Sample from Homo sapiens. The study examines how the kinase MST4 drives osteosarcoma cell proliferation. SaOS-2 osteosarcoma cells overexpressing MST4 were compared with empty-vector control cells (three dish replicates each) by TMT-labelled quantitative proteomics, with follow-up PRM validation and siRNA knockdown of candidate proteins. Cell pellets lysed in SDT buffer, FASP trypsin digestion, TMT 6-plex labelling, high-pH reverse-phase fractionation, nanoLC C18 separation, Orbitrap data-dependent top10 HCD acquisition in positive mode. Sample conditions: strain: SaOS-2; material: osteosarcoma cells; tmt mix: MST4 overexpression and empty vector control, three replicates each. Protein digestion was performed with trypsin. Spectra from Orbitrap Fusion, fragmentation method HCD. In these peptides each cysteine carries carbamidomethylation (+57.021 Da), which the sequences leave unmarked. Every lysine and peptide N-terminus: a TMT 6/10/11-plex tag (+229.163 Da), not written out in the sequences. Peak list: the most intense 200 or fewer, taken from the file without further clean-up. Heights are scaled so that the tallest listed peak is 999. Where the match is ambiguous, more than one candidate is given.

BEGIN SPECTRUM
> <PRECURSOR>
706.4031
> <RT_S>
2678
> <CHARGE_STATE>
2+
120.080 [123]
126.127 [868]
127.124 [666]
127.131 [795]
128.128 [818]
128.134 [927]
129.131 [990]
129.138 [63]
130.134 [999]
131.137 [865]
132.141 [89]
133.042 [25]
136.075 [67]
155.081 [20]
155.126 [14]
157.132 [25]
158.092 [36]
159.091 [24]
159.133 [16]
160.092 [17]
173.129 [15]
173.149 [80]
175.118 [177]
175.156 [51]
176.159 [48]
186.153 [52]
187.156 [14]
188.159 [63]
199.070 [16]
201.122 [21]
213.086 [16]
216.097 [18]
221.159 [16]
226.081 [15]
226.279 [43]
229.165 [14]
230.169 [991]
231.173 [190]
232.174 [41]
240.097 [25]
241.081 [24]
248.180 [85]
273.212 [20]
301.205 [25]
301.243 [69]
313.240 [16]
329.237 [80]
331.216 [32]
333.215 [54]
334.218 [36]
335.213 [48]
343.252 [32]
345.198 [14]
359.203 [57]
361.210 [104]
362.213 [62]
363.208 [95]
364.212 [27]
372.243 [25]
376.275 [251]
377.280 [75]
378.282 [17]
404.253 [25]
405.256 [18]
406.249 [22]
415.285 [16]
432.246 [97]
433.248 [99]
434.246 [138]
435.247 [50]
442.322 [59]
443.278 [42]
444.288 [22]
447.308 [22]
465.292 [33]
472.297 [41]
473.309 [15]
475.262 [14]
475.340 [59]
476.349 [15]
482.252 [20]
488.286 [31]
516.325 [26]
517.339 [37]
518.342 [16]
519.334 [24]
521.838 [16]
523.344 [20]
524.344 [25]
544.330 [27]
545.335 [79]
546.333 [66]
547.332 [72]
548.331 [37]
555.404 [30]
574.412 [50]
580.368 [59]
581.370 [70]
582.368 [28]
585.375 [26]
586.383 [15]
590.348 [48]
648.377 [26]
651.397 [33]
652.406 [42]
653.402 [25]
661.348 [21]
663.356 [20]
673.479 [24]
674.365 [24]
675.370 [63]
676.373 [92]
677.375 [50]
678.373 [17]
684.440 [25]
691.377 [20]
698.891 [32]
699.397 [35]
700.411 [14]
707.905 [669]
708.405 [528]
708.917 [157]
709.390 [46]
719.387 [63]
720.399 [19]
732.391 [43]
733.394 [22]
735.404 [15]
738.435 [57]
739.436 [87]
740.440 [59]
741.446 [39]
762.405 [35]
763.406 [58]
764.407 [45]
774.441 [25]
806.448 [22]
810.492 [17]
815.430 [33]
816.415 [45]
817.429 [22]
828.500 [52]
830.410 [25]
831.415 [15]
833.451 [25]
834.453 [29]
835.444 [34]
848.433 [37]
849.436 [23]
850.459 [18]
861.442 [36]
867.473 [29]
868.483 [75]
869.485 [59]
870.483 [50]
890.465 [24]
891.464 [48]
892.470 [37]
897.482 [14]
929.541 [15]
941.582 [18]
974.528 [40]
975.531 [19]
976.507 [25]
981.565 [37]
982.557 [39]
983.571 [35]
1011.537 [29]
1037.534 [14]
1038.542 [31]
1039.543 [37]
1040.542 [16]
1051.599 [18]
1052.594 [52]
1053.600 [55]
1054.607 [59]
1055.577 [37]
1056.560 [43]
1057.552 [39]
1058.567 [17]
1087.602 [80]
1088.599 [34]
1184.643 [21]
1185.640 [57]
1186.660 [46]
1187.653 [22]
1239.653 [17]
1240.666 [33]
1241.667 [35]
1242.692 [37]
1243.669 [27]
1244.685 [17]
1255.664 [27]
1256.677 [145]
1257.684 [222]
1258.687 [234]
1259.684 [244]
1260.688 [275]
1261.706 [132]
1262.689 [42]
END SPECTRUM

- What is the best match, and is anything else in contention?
  MAIESAGFK
Estimated confidence: very high

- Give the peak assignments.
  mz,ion
120.080,imm(F)
126.127,tag reporter
127.124,tag reporter
127.131,tag reporter
128.128,tag reporter
128.134,tag reporter
129.131,tag reporter
129.138,tag reporter
130.134,tag reporter
131.137,tag reporter
132.141,tag reporter iso1
230.169,intact tag
231.173,intact tag iso1
232.174,intact tag iso2
333.215,a1
361.210,b1
376.275,y1
377.280,y1 iso1
378.282,y1 iso2
404.253,a2
432.246,b2
434.246,y6^2+
517.339,a3
518.342,a3 iso1
523.344,y2
545.335,b3
580.368,y3
651.397,y4
674.365,b4
738.435,y5
850.459,y6-NH3
867.473,y6
1051.599,y8